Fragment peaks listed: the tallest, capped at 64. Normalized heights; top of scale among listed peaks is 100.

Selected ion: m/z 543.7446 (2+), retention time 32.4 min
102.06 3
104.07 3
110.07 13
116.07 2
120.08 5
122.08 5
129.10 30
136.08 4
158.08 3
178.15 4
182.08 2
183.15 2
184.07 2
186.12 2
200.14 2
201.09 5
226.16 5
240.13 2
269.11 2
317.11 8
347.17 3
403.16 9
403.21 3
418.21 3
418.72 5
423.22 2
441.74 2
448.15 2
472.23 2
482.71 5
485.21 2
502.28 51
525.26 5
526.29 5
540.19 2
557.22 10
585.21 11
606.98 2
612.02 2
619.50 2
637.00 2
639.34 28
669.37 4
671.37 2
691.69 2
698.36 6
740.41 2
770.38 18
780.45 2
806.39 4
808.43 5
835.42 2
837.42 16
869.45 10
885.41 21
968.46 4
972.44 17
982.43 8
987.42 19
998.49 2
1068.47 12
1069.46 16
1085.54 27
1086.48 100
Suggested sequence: NSDMHPMRV
Assignment confidence: very strong, 99%
Could also be: none
Modifications: none; Formula: C43H71N15O14S2; Error: +0.0 ppm; Intensity explained: 50%; Source protein: Serine/threonine-protein kinase 26 (STK26, Q9P289); Protein positions: 219-227; Taxon: Homo sapiens; Neutral mass: 1085.475 Da; Order not fixed by the main ion series: P6-R8
What each peak is:
502.28 y(4)
639.34 y(5)
770.38 y(6)
885.41 y(7)
972.44 y(8)
317.11 b(3)
448.15 b(4)
585.21 b(5)
485.21 b(8)++
184.07 b(2)-H2O
557.22 a(5)
1086.48 precursor
110.07 H immonium

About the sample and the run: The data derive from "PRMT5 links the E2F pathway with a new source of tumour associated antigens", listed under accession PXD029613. In terms of species, the sample is from Homo sapiens. Immunopeptidomics of HLA class I peptides from HCT116 colon cancer cells treated with the PRMT5 inhibitor T1-44 or DMSO vehicle. The aim is to find retained-intron-derived peptides presented on MHC class I after PRMT5 inhibition. Sample details: strain: HCT116; material: colon cancer cells. Peptides analyzed as is, no protease digest. For these measurements the instrument was Orbitrap Fusion Lumos.